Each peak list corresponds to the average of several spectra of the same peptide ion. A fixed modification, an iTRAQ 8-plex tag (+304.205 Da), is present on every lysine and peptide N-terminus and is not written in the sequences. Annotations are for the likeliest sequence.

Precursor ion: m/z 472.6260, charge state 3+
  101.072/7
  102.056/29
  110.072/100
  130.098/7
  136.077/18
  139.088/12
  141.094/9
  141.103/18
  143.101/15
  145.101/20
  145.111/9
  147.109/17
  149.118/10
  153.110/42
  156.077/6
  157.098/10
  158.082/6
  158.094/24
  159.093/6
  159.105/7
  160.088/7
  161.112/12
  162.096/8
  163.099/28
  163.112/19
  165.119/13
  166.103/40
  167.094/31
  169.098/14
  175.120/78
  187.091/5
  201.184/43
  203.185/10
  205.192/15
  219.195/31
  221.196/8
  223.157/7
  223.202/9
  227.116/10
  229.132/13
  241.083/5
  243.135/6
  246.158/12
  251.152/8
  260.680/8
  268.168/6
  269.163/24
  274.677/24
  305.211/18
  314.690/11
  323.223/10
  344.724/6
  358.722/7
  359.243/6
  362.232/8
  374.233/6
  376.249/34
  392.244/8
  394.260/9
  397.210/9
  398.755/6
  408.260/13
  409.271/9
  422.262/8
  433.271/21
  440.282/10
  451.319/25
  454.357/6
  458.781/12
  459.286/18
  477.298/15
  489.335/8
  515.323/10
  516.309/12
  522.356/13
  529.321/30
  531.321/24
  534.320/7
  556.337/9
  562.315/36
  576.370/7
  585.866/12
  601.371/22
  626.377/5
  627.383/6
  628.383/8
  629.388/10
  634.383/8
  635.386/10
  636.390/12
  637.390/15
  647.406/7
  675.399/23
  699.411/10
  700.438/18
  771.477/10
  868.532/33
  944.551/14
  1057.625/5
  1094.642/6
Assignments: imm(E) (102.056) | y1-17 (158.094) | y1 (175.120) | y2-17 (229.132) | y2 (246.158) | int PAV (268.168) | b2^2 (274.677) | cleaved tag (305.211) | b3-17^2 (314.690) | b4^2 (358.722) | y3 (359.243) | b1 (392.244) | int PAVE (397.210) | b5^2 (408.260) | b7^2 (529.321) | b2-17 (531.321) | b8^2 (585.866) | y5 (601.371) | b3-18 (627.383) | b3-17 (628.383) | b4-17 (699.411) | y6 (700.438) | y7 (771.477) | y8 (868.532) | b6 (944.551) | b7 (1057.625)
First choice: SRPAVELLAR, 99%
PTMs: only the fixed ones | Chemical formula: C55[13C]7H110N19[15N]O17 | Explained intensity: 29%

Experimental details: Material from Escherichia coli was analysed. MS/MS fragmentation: HCD.